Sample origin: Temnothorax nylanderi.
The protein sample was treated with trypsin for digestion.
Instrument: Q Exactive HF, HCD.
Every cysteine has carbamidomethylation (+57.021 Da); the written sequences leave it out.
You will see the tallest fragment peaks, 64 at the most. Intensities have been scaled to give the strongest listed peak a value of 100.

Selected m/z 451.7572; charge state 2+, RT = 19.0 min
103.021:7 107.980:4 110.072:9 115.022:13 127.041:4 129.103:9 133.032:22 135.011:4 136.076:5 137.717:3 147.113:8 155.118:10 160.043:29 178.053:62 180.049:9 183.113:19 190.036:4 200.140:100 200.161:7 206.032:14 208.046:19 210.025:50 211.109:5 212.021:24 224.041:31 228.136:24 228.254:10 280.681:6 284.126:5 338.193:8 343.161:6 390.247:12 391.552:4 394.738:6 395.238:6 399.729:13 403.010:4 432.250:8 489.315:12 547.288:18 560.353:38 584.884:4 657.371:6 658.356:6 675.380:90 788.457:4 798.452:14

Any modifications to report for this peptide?
The answer is no.

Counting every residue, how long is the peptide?
8 residues.

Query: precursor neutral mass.
(m/z − 1.00728) × 2 = 901.500 Da.

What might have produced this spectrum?
NLDAVSRK
Conf.: 99%

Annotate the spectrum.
[(129.103, "y1-H2O"), (147.113, "y1"), (200.140, "a2"), (211.109, "b2-NH3"), (228.136, "b2"), (280.681, "y5++"), (338.193, "y6++"), (343.161, "b3"), (390.247, "y3"), (394.738, "y7++"), (489.315, "y4"), (560.353, "y5"), (657.371, "y6-H2O"), (658.356, "y6-NH3"), (675.380, "y6"), (788.457, "y7")]

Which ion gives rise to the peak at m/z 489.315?
The annotation at m/z 489.315 is y4, which stands for the last 4 residues (VSRK), charge 1+.

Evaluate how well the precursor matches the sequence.
Expected m/z 451.7563; deviation +1.9 ppm.